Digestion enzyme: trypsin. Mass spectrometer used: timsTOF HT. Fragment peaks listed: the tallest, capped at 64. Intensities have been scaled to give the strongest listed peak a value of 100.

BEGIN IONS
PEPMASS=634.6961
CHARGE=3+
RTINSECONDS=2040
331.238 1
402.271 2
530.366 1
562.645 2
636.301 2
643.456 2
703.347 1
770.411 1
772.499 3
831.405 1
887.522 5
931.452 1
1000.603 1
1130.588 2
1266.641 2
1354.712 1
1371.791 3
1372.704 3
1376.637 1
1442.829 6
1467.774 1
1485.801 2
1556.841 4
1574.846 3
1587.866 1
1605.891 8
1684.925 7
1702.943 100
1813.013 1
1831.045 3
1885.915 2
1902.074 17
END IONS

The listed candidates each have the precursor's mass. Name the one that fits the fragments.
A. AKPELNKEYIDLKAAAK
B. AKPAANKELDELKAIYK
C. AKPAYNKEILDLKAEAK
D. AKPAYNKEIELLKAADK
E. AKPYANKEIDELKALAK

E, that is, AKPYANKEIDELKALAK.

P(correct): 0.99
Marked peaks: y3 (331.238), y4 (402.271), y5 (530.366), y6 (643.456), internal-PYANKE (703.347), y7 (772.499), y8 (887.522), y9 (1000.603), b10 (1130.588), b12-H2O (1354.712), y12 (1371.791), b12 (1372.704), y13 (1442.829), y14-H2O (1587.866), y14 (1605.891), b15 (1684.925), y15 (1702.943), y16-H2O (1813.013), y16 (1831.045), precursor (1902.074)